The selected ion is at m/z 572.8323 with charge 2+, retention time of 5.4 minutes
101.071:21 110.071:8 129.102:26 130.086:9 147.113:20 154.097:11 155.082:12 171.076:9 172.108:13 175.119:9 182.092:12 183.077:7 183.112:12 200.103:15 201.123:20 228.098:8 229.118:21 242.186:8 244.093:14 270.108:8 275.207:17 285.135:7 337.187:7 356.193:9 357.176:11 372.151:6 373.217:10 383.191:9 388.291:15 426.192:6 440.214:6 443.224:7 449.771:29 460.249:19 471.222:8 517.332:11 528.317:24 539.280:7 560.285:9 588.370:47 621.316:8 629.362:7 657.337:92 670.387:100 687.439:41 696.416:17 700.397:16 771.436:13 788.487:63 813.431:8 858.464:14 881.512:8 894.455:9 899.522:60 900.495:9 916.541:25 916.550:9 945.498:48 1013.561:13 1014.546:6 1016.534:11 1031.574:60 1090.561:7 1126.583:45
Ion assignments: 101.071 imm Q | 129.102 y1-18 | 130.086 y1-17 | 147.113 y1 | 201.123 a2 | 229.118 b2 | 275.207 y2 | 357.176 b3 | 388.291 y3 | 440.214 b4-18 | 449.771 y8-18^2 | 517.332 y4 | 539.280 b5-18 | 588.370 y5 | 687.439 y6 | 788.487 y7 | 899.522 y8-17 | 916.550 y8 | 1013.561 y9-18 | 1014.546 y9-17 | 1031.574 y9
ID: LDQTVAELKK (very high)
Modified residues: none; Elemental formula: C50H89N13O17; Precursor error: +0.1 ppm; Explained intensity: 42%; Bond coverage: 9 of 9; Neutral mass: 1143.650 Da

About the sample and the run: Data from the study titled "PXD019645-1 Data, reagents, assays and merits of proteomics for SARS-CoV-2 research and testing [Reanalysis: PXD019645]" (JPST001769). Digested with trypsin. The spectra were recorded on Orbitrap Fusion Lumos.